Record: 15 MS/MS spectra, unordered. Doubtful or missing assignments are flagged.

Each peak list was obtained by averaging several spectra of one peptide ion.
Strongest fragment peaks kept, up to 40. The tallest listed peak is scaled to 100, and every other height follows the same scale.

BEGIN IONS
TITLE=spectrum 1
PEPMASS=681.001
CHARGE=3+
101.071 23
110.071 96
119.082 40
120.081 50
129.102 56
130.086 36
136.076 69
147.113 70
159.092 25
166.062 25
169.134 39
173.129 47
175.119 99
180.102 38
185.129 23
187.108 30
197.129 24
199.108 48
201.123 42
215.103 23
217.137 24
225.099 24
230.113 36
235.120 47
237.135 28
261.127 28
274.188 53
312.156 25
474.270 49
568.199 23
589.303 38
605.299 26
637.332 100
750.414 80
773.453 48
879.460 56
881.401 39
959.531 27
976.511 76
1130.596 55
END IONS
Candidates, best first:
#1 VTLN[Deamidated]HGEEPSPELYAEVR 99%
Peak labels:
* 110.071 = imm. H
* 136.076 = imm. Y
* 173.129 = a2
* 175.119 = y1
* 201.123 = b2
* 274.188 = y2
* 474.270 = y4
* 605.299 = b6-H2O
* 637.332 = y5
* 750.414 = y6
* 879.460 = y7
* 881.401 = b8
* 976.511 = y8

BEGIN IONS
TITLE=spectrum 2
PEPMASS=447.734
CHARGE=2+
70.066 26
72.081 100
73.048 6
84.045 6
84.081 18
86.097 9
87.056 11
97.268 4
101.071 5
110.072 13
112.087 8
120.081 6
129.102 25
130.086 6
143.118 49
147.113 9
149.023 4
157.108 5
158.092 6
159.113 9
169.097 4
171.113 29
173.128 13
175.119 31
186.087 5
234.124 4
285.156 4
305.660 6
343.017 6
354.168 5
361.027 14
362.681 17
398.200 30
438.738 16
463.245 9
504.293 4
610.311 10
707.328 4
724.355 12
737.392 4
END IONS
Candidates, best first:
#1 VANFC[Carbamidomethyl]RK 99%
Peak labels:
* 72.081 = imm. V
* 84.081 = imm. K-NH3
* 87.056 = imm. N
* 112.087 = imm. R-NH3
* 120.081 = imm. F
* 129.102 = y1-H2O
* 130.086 = y1-NH3
* 143.118 = a2
* 147.113 = y1
* 158.092 = int(AN-CO)
* 171.113 = b2
* 186.087 = int(AN)
* 285.156 = b3
* 305.660 = y4²⁺
* 354.168 = y5-NH3²⁺
* 362.681 = y5²⁺
* 398.200 = y6²⁺
* 463.245 = y3
* 610.311 = y4
* 707.328 = y5-NH3
* 724.355 = y5

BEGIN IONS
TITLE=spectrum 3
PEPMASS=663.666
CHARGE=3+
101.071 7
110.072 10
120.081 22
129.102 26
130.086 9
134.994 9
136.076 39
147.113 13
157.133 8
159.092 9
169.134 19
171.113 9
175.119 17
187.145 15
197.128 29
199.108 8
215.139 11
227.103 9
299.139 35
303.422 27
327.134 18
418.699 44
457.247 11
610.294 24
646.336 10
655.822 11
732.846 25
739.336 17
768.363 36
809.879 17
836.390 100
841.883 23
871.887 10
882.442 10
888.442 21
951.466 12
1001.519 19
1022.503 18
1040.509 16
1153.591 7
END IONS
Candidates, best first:
#1 VAQAHDFISALPEGYNTR 90%
Peak labels:
* 101.071 = imm. Q
* 110.072 = imm. H
* 120.081 = imm. F
* 136.076 = imm. Y
* 171.113 = b2
* 175.119 = y1
* 199.108 = int(PE-CO)
* 227.103 = int(PE)
* 418.699 = y7²⁺
* 610.294 = y5
* 739.336 = y6
* 836.390 = y7
* 882.442 = b8
* 951.466 = b9-H2O
* 1022.503 = b10-H2O
* 1040.509 = b10
* 1153.591 = b11

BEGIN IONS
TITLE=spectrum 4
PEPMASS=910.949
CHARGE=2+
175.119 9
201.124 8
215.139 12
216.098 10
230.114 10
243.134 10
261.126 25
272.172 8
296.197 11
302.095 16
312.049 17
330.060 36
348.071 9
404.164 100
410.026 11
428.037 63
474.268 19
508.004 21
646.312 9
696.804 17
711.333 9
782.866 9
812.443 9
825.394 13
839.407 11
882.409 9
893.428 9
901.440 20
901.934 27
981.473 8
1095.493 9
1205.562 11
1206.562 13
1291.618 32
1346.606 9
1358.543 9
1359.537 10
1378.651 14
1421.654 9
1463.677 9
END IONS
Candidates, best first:
#1 VTLESPVADDTAEQFAK 90%
Peak labels:
* 201.124 = b2
* 296.197 = b3-H2O
* 646.312 = y12²⁺
* 1095.493 = y10
* 1291.618 = y12
* 1378.651 = y13

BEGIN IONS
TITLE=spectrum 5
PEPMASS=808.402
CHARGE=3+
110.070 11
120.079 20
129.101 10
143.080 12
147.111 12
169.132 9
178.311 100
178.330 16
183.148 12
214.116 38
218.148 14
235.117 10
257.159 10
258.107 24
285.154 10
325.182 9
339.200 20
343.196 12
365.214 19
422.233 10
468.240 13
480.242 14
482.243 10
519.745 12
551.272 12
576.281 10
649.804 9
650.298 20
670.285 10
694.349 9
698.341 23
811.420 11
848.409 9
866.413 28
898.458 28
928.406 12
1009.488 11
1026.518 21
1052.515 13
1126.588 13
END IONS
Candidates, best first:
#1 VNGVSELHSN[Deamidated]LM[Oxidation]VQSLFADFAK 75%
#2 VN[Deamidated]GVSELHSNLM[Oxidation]VQSLFADFAK 25%
Same sequence; the site is what is uncertain.
Peak labels, assuming the first:
* 110.070 = imm. H
* 120.079 = imm. F
* 129.101 = y1-H2O
* 147.111 = y1
* 214.116 = b2
* 218.148 = y2
* 365.214 = y3
* 480.242 = y4
* 519.745 = b10²⁺
* 551.272 = y5
* 576.281 = b11²⁺
* 649.804 = b12²⁺
* 698.341 = y6
* 811.420 = y7
* 898.458 = y8
* 1009.488 = y9-NH3
* 1026.518 = y9

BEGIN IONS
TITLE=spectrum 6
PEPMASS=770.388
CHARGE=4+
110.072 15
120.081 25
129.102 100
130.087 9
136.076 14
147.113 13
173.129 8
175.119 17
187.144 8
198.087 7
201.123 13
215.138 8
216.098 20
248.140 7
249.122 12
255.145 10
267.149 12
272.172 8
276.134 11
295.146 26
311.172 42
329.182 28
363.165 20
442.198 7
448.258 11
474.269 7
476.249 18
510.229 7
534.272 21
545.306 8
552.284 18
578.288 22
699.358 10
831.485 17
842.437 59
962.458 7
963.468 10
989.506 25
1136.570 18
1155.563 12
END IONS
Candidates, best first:
#1 TVSELMLGMDYGLKEFKFFPAEANGGVK 90%
Peak labels:
* 120.081 = imm. F
* 129.102 = y1-H2O
* 130.087 = y1-NH3
* 136.076 = imm. Y
* 147.113 = y1
* 173.129 = a2
* 201.123 = b2
* 474.269 = y5
* 545.306 = y6
* 552.284 = int(EFKF)
* 842.437 = y9
* 962.458 = b9
* 963.468 = b17-NH3²⁺
* 989.506 = y10
* 1136.570 = y11

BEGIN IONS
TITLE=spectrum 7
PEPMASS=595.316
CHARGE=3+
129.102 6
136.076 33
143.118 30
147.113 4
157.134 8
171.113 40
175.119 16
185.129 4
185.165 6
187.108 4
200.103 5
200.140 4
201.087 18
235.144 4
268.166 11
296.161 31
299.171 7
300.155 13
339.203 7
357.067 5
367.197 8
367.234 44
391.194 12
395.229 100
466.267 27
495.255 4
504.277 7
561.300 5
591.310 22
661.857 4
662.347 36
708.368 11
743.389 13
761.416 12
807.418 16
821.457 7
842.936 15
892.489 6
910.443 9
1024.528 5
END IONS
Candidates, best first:
#1 VAQYYRELVASLSER 99%
Peak labels:
* 136.076 = imm. Y
* 143.118 = a2
* 171.113 = b2
* 175.119 = y1
* 200.103 = int(AQ)
* 296.161 = y5²⁺
* 299.171 = b3
* 391.194 = y3
* 504.277 = y4
* 591.310 = y5
* 661.857 = y11²⁺
* 662.347 = y6
* 743.389 = y12²⁺
* 761.416 = y7
* 807.418 = y13²⁺
* 842.936 = y14²⁺
* 910.443 = b7

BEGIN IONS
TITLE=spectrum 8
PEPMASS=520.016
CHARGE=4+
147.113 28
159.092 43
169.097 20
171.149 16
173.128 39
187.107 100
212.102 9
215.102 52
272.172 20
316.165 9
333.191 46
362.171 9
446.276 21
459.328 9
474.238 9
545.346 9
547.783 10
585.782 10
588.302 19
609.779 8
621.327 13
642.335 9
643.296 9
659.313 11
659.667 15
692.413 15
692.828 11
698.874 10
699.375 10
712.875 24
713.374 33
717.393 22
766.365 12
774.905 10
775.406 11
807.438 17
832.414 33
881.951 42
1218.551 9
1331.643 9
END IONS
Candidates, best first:
#1 VDVVDDKRN[Deamidated]PMDFVLWK 99%
Peak labels:
* 147.113 = y1
* 159.092 = imm. W
* 187.107 = a2
* 215.102 = b2
* 316.165 = y2-NH3
* 333.191 = y2
* 362.171 = int(DFV)
* 446.276 = y3
* 545.346 = y4
* 643.296 = b6
* 692.413 = y5
* 807.438 = y6

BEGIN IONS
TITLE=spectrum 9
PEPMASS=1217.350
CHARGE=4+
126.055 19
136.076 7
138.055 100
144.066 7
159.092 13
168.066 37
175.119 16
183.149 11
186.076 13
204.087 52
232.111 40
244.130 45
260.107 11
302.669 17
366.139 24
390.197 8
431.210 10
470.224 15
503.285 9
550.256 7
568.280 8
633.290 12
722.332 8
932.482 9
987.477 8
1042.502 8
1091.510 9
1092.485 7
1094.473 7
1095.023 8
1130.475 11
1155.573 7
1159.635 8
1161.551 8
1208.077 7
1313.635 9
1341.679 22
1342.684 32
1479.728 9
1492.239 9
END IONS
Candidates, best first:
#1 VNAGGSVSDTVISAGGGQSLQGQAVNTTLN[Deamidated]GGEQWVHEGGIATGTVINEK 50%
#2 VNAGGSVSDTVISAGGGQSLQGQAVN[Deamidated]TTLNGGEQWVHEGGIATGTVINEK 5%
Same sequence; the site is what is uncertain.
Peak labels, assuming the first:
* 159.092 = imm. W
* 390.197 = y3
* 503.285 = y4
* 568.280 = b7-NH3
* 932.482 = y9
* 987.477 = b11
* 1155.573 = y22²⁺
* 1159.635 = y12
* 1313.635 = y25²⁺

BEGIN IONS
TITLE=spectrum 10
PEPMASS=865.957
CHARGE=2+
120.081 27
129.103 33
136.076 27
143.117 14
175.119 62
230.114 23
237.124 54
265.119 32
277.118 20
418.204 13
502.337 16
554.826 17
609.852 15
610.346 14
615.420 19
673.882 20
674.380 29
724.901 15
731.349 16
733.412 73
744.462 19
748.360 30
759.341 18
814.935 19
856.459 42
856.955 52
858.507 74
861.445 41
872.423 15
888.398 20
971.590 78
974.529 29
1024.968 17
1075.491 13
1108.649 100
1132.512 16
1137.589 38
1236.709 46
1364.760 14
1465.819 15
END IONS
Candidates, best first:
#1 TYTQ[Deamidated]QHLNELTLLR 95%
Peak labels:
* 136.076 = imm. Y
* 175.119 = y1
* 237.124 = a2
* 265.119 = b2
* 502.337 = y4
* 554.826 = y9²⁺
* 609.852 = y10-H2O²⁺
* 610.346 = y10-NH3²⁺
* 615.420 = y5
* 674.380 = y11-H2O²⁺
* 724.901 = y12-H2O²⁺
* 744.462 = y6
* 856.955 = precursor-H2O²⁺
* 858.507 = y7
* 971.590 = y8
* 1108.649 = y9
* 1236.709 = y10

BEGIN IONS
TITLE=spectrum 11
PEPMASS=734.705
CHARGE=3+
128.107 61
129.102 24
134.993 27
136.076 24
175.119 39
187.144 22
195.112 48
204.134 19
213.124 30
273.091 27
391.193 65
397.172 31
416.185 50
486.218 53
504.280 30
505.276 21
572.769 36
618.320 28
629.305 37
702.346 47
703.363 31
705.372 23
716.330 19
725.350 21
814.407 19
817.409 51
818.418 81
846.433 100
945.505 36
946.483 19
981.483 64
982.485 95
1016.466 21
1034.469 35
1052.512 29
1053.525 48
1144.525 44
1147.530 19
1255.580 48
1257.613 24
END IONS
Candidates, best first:
#1 VRLDGSN[Deamidated]ASDQLVIN[Deamidated]GGQATGK 90%
Peak labels:
* 129.102 = y1-H2O
* 204.134 = y2
* 504.280 = y5
* 505.276 = y5+i
* 572.769 = b11²⁺
* 618.320 = y7
* 629.305 = b12²⁺
* 716.330 = y8-NH3
* 725.350 = b7-H2O
* 814.407 = b8
* 846.433 = y9
* 945.505 = y10
* 1016.466 = b10
* 1144.525 = b11
* 1257.613 = b12

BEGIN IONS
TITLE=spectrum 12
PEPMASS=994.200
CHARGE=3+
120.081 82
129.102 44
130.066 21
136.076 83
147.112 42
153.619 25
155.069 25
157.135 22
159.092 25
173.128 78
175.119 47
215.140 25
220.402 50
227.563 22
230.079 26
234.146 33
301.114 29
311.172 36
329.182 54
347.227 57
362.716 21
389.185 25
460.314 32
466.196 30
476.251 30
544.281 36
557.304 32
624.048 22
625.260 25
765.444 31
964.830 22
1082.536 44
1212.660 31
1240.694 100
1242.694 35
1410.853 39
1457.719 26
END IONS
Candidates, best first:
#1 TVQFVLTRPEAPFLADLAMDFASILSK 90%
Peak labels:
* 120.081 = imm. F
* 129.102 = y1-H2O
* 147.112 = y1
* 173.128 = a2
* 215.140 = int(LT)
* 234.146 = y2
* 311.172 = b3-H2O
* 329.182 = b3
* 347.227 = y3
* 460.314 = y4
* 476.251 = b4
* 544.281 = int(PFLAD)
* 557.304 = b5-H2O
* 765.444 = y7
* 1082.536 = y10
* 1242.694 = b11

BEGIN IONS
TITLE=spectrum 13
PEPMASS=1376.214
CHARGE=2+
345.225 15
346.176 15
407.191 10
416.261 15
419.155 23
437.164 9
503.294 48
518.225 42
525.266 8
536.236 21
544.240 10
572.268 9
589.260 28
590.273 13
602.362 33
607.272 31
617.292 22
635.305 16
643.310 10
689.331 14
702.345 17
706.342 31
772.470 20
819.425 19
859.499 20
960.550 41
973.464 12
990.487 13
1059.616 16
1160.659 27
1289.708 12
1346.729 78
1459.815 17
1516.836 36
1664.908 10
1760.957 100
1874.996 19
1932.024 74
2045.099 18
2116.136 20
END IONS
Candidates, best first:
#1 VGDYTVAIGN[Deamidated]PFGLGETVTSGIVSALGR 99%
Peak labels:
* 345.225 = y3
* 416.261 = y4
* 437.164 = int(GDYT)
* 503.294 = y5
* 518.225 = b5-H2O
* 536.236 = b5
* 602.362 = y6
* 617.292 = b6-H2O
* 635.305 = b6
* 706.342 = b7
* 772.470 = y8
* 819.425 = b8
* 859.499 = y9
* 960.550 = y10
* 973.464 = b10-H2O
* 1059.616 = y11
* 1160.659 = y12
* 1289.708 = y13
* 1346.729 = y14
* 1459.815 = y15
* 1516.836 = y16
* 1760.957 = y18

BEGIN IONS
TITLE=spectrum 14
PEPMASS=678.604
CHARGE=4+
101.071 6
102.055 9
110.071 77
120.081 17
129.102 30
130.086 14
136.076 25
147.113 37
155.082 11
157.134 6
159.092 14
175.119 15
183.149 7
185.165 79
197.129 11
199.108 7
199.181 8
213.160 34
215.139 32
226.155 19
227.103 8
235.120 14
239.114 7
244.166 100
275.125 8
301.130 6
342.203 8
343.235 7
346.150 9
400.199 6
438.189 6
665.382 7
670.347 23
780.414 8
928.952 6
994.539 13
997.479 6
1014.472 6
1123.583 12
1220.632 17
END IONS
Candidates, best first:
#1 VLEITGPHSYEQVLEHVHHYVPK 90%
Peak labels:
* 101.071 = imm. Q
* 102.055 = imm. E
* 110.071 = imm. H
* 129.102 = y1-H2O
* 130.086 = y1-NH3
* 136.076 = imm. Y
* 147.113 = y1
* 155.082 = int(GP)
* 185.165 = a2
* 197.129 = int(VP)
* 213.160 = b2
* 215.139 = int(IT)
* 226.155 = y2-H2O
* 235.120 = int(PH)
* 244.166 = y2
* 275.125 = int(HH)
* 301.130 = int(HY)
* 342.203 = b3
* 343.235 = y3
* 400.199 = int(HYV)
* 438.189 = int(HHY)
* 780.414 = y6

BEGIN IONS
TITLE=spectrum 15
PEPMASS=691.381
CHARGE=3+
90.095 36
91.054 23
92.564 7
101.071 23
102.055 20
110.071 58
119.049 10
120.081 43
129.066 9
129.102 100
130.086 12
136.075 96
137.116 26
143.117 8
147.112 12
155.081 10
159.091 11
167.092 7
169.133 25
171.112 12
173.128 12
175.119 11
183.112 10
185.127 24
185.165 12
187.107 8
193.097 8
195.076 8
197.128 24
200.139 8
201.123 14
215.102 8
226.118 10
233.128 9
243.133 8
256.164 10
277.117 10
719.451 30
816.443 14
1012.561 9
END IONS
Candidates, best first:
#1 VN[Deamidated]LKFEEAKPVLEDQLAK 60%
Peak labels:
* 101.071 = imm. Q
* 102.055 = imm. E
* 120.081 = imm. F
* 129.102 = y1-H2O
* 130.086 = y1-NH3
* 147.112 = y1
* 187.107 = a2
* 200.139 = y2-H2O
* 201.123 = y2-NH3
* 215.102 = b2
* 816.443 = y7
* 1012.561 = y9

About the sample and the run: Sample organism: Escherichia coli. Fragmented using HCD.